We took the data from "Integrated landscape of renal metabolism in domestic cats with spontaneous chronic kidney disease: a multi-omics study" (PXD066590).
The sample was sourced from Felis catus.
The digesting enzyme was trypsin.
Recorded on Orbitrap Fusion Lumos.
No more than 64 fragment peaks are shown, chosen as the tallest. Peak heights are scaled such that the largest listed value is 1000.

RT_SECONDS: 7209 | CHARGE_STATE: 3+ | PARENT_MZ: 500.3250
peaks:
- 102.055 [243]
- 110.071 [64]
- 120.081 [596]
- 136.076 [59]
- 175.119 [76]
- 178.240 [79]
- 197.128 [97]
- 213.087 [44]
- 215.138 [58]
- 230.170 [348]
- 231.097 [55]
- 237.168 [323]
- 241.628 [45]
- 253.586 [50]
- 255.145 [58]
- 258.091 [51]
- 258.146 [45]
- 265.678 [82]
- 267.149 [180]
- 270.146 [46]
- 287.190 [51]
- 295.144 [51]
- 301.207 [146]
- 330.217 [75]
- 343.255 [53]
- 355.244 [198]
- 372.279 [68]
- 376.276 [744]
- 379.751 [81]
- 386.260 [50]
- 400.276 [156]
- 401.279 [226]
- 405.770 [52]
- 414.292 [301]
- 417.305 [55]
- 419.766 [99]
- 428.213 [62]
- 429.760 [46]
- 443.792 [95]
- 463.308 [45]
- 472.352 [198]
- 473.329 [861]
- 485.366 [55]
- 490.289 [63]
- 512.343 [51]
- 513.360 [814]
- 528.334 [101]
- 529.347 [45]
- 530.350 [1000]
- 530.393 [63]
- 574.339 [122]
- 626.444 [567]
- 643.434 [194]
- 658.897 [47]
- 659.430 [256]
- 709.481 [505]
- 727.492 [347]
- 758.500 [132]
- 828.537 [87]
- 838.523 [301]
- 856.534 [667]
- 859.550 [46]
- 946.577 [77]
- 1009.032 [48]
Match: (+229.16)-ALVLTEIGPK(+229.16) [very strong]
Modified residues: a TMT 6/10/11-plex tag on the N-terminus and a TMT 6/10/11-plex tag on K10; Precursor error: -0.3 ppm; Matched intensity: 66%; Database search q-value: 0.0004; Species: Felis catus; Measured neutral mass: 1497.953 Da; Order not shown by the fragments: none
Peak annotations: 102.06 imm E | 197.13 LT-H2O internal | 213.09 TE-H2O internal | 215.14 LT internal | 230.17 whole tag | 231.10 TE internal | 237.17 y2^2 | 265.68 y3^2 | 301.21 b1 | 376.28 y1 | 414.29 b2 | 473.33 y2 | 485.37 a3 | 512.34 y3-H2O | 513.36 b3 | 530.35 y3 | 626.44 b4 | 643.43 y4 | 709.48 b5-H2O | 727.49 b5 | 828.54 a6 | 838.52 b6-H2O | 856.53 b6